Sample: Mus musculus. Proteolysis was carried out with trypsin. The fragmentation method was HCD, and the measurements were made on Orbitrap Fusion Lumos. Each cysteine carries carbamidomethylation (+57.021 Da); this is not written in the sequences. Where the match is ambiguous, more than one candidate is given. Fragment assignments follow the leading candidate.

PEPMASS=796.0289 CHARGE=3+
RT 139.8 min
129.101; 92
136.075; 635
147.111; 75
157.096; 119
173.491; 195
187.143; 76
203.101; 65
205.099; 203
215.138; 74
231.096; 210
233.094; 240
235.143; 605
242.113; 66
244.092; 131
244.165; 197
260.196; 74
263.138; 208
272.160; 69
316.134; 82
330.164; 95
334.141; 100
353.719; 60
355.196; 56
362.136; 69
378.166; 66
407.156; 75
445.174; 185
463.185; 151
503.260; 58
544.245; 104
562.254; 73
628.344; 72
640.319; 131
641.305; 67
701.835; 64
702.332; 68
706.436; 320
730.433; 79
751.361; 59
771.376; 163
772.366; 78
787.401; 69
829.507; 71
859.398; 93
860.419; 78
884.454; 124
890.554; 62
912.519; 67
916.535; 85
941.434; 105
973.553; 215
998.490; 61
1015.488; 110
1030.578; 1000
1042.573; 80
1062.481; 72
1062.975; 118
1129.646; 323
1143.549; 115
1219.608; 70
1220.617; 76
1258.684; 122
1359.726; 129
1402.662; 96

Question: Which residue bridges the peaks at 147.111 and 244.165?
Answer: Observed difference: 97.054. Matching residue: proline (P). Residue mass: 97.053.

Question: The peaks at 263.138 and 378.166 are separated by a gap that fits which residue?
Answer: The step is 115.028; aspartate (D) has residue mass 115.027 and matches it.

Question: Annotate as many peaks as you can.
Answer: 147.111 (y1 +K), 244.165 (y2 +P), 503.260 (y4 +MQ), 640.319 (y5 +H), 771.376 (y6 +M), 884.454 (y7 +L), 1015.488 (y8 +M), 1143.549 (y9 +Q), 1402.662 (y11 +CV), 701.835 (y11^2), 751.361 (y12^2 +V), 859.398 (y14^2 +SE), 1062.481 (y17^2 +DQY), 263.138 (b2 +YV), 378.166 (b3 +D), 129.101 (y1-H2O), 355.196 (y3-NH3), 1062.975 (b17-H2O^2), 235.143 (a2), 407.156 (internal DQY), 136.075 (imm Y), 702.332 (y11^2+i)

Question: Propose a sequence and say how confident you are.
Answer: YVDQYSEVCVQMLMHMQPK
Match probability: 99%